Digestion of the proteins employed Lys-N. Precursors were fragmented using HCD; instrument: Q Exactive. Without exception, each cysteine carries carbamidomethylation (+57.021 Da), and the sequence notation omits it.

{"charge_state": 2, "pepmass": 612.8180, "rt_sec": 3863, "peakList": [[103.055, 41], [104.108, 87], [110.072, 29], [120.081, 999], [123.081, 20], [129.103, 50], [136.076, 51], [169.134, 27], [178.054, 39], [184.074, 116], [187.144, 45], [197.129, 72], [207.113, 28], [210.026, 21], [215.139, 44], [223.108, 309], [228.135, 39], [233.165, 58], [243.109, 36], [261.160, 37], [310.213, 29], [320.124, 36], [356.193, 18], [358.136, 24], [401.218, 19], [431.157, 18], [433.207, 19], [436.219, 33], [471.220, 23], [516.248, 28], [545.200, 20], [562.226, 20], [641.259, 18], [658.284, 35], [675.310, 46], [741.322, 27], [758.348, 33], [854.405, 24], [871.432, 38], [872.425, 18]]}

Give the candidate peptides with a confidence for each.
INQDGFLTLFG - firm, 99%

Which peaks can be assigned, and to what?
223.11 -> y2; 228.14 -> b2; 356.19 -> b3; 471.22 -> b4; 675.31 -> b6; 658.28 -> b6-NH3; 871.43 -> b8-H2O; 187.14 -> internal LT-CO; 197.13 -> internal LT-H2O; 215.14 -> internal LT; 233.17 -> internal FL-CO; 243.11 -> internal NQ; 261.16 -> internal FL; 320.12 -> internal DGF; 358.14 -> internal NQD; 433.21 -> internal DGFL; 120.08 -> imm. F

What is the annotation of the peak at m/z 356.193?
The ion observed at m/z 356.193 is b3. It represents the first 3 residues (INQ), charge 1+.

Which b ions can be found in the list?
b2, b3, b4 and b6.

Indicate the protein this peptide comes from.
EF-hand domain-containing protein (BOX15_Mlig012703g3, A0A267H0I8), residues 103 to 113; number of other genes with the same peptide: 2.

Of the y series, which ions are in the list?
y2.